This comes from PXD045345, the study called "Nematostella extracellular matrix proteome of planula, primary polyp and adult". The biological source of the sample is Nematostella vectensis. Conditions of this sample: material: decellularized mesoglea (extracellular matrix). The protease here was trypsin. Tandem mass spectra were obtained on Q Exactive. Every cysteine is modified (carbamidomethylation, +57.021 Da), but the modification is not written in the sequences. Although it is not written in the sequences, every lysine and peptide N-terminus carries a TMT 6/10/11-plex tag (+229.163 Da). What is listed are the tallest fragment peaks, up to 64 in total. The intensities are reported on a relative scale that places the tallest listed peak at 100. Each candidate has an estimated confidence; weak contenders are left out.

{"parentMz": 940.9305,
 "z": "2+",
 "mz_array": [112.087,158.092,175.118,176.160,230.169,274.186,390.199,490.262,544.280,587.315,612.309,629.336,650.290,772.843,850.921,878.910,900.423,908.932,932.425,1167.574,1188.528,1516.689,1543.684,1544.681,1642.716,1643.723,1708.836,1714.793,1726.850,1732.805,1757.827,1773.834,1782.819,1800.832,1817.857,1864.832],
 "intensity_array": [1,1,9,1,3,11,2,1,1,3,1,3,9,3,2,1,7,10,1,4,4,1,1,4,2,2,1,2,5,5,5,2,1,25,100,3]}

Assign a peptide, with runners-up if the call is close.
CM[Oxidation]RPPQTDCSEVR
Confidence in the match: confident

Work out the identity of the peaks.
imm(R-NH3) = 112.087; y1-NH3 = 158.092; y1 = 175.118; whole tag = 230.169; y2 = 274.186; b1 = 390.199; y4 = 490.262; b3-CH4SO = 629.336; y5 = 650.290; p-CH4SO^2+ = 908.932; p-NH3^2+ = 932.425; b8-CH4SO = 1167.574; y10 = 1188.528; b11-CH4SO = 1543.684

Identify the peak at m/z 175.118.
The peak at m/z 175.118 belongs to y1, i.e. the last residue (R), charge 1+.

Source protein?
Kazal-like domain-containing protein (NEMVEDRAFT_v1g205537, A7S1Y8), residues 351 to 363.

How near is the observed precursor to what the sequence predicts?
The calculated m/z equals 940.9344; accordingly, the error equals -4.1 ppm.